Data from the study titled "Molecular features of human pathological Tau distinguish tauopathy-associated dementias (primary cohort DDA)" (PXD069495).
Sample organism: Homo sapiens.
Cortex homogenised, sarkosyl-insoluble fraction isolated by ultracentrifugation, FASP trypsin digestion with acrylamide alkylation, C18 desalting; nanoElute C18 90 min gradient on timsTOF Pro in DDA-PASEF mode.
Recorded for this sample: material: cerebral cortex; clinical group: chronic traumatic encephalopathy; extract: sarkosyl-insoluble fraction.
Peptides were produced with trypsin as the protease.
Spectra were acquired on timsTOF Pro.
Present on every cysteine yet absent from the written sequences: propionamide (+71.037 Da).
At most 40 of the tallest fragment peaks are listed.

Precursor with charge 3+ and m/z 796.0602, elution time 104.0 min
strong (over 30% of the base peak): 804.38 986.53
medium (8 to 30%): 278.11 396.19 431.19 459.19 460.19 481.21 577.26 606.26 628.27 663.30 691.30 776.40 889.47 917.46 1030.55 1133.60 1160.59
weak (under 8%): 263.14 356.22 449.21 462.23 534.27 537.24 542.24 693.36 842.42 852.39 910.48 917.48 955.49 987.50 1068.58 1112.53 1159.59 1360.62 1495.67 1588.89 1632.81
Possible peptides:
1. [Acetyl]-SFFGFGQSVEVEILLNDAESR, strong
Modifications: acetylation on the N-terminus
Molecular formula: C107H160N26O36
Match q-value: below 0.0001
Source protein: Vacuolar protein sorting-associated protein 26B (VPS26B, Q4G0F5)
Measured neutral mass: 2385.159 Da
Order taken from the database: S1-G4, G6-V11, A18-R21
Fragment assignments: 396.19 [a_3], 462.23 [y_4], 481.21 [b_4], 577.26 [y_5], 628.27 [b_5], 691.30 [y_6], 804.38 [y_7], 842.42 [y_15-H2O 2+], 917.46 [y_8], 1030.55 [y_9], 1159.59 [y_10]